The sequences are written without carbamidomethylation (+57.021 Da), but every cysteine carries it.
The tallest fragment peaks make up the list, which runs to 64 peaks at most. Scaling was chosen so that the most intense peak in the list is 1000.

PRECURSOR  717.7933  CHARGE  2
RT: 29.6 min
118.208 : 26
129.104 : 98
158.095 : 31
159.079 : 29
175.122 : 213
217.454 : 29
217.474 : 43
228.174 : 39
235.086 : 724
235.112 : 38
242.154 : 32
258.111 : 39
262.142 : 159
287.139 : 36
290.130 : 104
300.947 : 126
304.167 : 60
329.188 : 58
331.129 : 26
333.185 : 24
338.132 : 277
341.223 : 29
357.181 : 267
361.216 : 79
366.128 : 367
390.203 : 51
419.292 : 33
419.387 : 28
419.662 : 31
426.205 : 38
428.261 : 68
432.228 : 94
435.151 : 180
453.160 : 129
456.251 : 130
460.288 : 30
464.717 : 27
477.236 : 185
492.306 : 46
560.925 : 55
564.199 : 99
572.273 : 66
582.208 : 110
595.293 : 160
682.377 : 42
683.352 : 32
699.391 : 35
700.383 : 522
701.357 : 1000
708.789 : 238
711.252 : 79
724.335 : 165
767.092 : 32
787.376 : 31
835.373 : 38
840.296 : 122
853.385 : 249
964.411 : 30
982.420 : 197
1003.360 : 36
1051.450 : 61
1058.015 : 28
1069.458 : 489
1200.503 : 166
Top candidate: HN[Ammonia-loss]MSEEEYQER 0.75
Observed mass: 1433.572 Da
Peaks accounted for: 235.086 is b2, 1069.458 is y8, 366.128 is b3, 338.132 is a3, 853.385 is y6, 708.789 is precursor-H2O 2+, 175.122 is y1, 982.420 is y7, 435.151 is b4-H2O, 1200.503 is y9, 724.335 is y5, 595.293 is y4, 453.160 is b4, 840.296 is b7, 582.208 is b5, 564.199 is b5-H2O, 432.228 is y3, 711.252 is b6, 1051.450 is y8-H2O, 304.167 is y2, 258.111 is internal-QE, 835.373 is y6-H2O, 287.139 is y2-NH3, 1003.360 is b8, 158.095 is y1-NH3, 964.411 is y7-H2O

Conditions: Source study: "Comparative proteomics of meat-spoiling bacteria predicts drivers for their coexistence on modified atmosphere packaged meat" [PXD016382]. Recorded for this sample: material: bacterial cells; medium: meat simulation medium; time: exponential growth phase. For digestion, trypsin was used. Tandem mass spectra were obtained on Q Exactive HF-X by means of HCD fragmentation.